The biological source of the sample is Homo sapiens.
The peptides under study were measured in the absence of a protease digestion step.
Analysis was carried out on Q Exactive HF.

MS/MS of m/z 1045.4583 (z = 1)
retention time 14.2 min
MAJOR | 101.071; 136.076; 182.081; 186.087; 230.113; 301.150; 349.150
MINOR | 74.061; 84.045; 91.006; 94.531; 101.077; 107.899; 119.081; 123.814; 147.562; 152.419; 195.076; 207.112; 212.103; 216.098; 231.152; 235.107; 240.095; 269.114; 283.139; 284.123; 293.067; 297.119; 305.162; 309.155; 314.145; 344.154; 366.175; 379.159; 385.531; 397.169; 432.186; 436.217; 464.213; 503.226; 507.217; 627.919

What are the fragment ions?
182.081 → y1
269.114 → y2
397.169 → y3
230.113 → b2
301.150 → b3
464.213 → b4
379.159 → y3-H2O
507.217 → y4-H2O
503.226 → b5-H2O
74.061 → a1
436.217 → a4
186.087 → int. GQ
207.112 → int. AY-CO
216.098 → int. QS
235.107 → int. AY
314.145 → int. GQQ
344.154 → int. QQS
349.150 → int. YGQ
84.045 → imm Q-NH3
101.071 → imm Q
136.076 → imm Y

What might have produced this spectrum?
1. TQAYGQQSY - 99%

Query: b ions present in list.
b2, b3 and b4.

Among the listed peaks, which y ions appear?
y1, y2 and y3.

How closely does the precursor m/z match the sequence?
With a calculated m/z of 1045.4585, the error comes to -0.2 ppm.

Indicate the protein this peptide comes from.
RNA-binding protein EWS (EWSR1, Q01844), residues 33 to 41.